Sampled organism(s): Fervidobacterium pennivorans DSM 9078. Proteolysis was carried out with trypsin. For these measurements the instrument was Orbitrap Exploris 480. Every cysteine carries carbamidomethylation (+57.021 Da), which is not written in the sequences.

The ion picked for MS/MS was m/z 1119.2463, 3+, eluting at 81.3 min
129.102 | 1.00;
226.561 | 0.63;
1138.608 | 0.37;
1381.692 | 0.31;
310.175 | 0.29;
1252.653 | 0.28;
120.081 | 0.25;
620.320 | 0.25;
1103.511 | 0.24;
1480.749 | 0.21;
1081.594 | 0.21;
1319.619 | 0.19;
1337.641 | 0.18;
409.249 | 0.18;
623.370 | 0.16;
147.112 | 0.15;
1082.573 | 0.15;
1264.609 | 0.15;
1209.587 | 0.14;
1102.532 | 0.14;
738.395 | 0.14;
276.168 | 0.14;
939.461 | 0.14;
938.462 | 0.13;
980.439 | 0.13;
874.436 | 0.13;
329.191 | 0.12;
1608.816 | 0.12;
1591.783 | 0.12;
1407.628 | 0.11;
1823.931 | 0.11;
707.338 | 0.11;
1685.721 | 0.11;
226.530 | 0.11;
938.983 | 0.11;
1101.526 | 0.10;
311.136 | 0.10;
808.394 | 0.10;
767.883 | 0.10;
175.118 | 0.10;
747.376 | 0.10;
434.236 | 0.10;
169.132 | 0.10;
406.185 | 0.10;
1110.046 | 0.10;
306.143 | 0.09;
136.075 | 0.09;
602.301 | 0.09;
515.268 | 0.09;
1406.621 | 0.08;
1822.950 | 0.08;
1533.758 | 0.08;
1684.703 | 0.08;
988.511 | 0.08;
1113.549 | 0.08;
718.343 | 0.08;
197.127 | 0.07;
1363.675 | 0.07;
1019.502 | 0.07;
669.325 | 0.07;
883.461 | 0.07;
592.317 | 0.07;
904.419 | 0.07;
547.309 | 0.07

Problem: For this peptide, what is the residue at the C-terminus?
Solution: Lysine, i.e. K.

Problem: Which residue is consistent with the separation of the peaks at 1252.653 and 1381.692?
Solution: Taking the difference yields 129.039, in agreement with glutamate (E), residue mass 129.043.

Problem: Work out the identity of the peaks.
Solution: 147.112 is y_1 | 310.175 is y_2 | 623.370 is y_5 | 738.395 is y_6 | 1081.594 is y_9 | 1138.608 is y_10 | 1252.653 is y_11 | 1381.692 is y_12 | 1480.749 is y_13 | 1608.816 is y_14 | 1822.950 is y_16 | 306.143 is b_3 | 434.236 is b_4 | 620.320 is b_5 | 707.338 is b_6 | 808.394 is b_7 | 980.439 is b_9 | 1209.587 is b_11 | 1337.641 is b_12 | 669.325 is b_12++ | 1533.758 is b_14 | 129.102 is y_1-H2O | 1363.675 is y_12-H2O | 1591.783 is y_14-NH3 | 602.301 is b_5-H2O | 1319.619 is b_12-H2O | 592.317 is a_5 | 1113.549 is prec-NH3+++ | 169.132 is internal PV-CO | 197.127 is internal PV | 276.168 is internal FK | 120.081 is Imm-F | 136.075 is Imm-Y

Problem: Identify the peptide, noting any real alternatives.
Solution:
* TGFKWSTGDTKQPVTLQVENGPFVDTIVYK (99%)

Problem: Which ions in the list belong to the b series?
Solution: b3, b4, b5, b6, b7, b9, b11, b12 and b14.